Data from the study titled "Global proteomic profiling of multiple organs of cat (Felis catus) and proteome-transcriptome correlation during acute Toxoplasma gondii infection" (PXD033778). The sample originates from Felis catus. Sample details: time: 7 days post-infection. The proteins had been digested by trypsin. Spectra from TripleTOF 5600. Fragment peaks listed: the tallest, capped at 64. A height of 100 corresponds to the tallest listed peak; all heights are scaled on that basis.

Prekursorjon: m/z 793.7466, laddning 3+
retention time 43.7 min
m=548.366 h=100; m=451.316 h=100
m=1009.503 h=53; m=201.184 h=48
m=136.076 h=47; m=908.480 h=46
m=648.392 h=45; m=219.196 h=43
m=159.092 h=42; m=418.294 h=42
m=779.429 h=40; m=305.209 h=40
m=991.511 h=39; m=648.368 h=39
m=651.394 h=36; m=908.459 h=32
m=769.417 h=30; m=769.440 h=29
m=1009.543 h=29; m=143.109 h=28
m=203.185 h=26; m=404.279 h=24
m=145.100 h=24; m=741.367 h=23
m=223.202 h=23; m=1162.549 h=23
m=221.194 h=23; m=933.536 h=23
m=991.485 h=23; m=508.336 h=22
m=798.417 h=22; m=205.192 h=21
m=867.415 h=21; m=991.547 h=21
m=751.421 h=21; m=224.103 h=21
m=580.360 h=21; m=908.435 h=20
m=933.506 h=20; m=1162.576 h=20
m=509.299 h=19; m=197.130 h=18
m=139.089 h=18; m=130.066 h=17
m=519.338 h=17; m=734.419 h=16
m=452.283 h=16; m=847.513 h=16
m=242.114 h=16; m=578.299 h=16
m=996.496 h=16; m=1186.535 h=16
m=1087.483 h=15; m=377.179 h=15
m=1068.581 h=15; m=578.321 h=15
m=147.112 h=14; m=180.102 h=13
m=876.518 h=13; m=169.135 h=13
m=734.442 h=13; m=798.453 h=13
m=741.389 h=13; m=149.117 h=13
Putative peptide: [iTRAQ8plex]-SGEYWC[Carbamidomethyl]VFLPEQAGK[iTRAQ8plex] (99%)
Modified residues: an iTRAQ 8-plex tag on the N-terminus, carbamidomethylation on C6 and an iTRAQ 8-plex tag on K15 | Chemical formula: C95[13C]14H163N25[15N]2O30S | Calculated monoisotopic mass: 2378.2190 Da | Share of listed intensity explained: 20% | Cleavages seen: 7 of 14 | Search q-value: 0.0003 | Order not shown by the fragments: S1-E3, W5-C6, F8-L9, P10-A13
Annotation:
* 136.08 = imm. Y
* 159.09 = imm. W
* 305.21 = cleaved tag
* 451.32 = y1
* 508.34 = y2
* 578.30 = b3
* 741.37 = b4
* 933.54 = y6
* 1087.48 = b6
* 1186.54 = b7